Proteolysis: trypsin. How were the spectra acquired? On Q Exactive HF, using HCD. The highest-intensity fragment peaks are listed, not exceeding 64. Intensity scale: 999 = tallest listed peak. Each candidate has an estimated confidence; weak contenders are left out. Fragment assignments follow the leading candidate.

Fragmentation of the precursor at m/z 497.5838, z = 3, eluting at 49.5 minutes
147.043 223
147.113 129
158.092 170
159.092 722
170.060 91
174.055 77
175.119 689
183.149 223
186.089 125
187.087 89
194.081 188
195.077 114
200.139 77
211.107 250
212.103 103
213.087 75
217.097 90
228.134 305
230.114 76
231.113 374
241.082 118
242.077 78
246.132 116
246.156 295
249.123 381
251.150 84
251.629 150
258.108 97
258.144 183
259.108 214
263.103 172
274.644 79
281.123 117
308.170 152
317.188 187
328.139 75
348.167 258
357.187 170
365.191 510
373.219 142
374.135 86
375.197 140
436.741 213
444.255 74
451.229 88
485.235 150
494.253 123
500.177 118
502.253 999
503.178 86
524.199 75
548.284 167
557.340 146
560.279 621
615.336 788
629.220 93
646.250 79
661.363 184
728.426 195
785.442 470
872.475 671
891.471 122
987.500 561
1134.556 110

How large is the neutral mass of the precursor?
First m/z − 1.00728, then × 3: 1489.730 Da.

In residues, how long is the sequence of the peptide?
12 residues long.

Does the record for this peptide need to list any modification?
Reportable modification: yes; oxidation to kynurenine on W11.

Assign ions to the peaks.
158.092 (y1-NH3) | 159.092 (immonium W) | 175.119 (y1) | 200.139 (a2) | 211.107 (b2-NH3) | 228.134 (b2) | 230.114 (int. QE-CO) | 251.150 (int. LH) | 251.629 (y3^2) | 258.108 (int. QE) | 258.144 (int. SGL) | 263.103 (int. FD) | 308.170 (y4^2) | 328.139 (int. HW[Trp->Kynurenin]) | 348.167 (y2-NH3) | 365.191 (y2) | 436.741 (y7^2) | 494.253 (y8^2) | 502.253 (y3) | 615.336 (y4) | 728.426 (y5) | 785.442 (y6) | 872.475 (y7) | 987.500 (y8) | 1134.556 (y9)

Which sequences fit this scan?
VQEFDSGLLHW[Trp->Kynurenin]R
Conf.: 0.90
Also possible: none in contention

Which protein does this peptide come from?
AT-rich interactive domain-containing protein 1A (ARID1A, O14497), residues 1834 to 1845.

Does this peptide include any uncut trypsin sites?
None were missed.

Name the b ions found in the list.
b2.

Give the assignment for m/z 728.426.
Assignment for m/z 728.426: y5, i.e. the last 5 residues (LLHWR), charge 1+.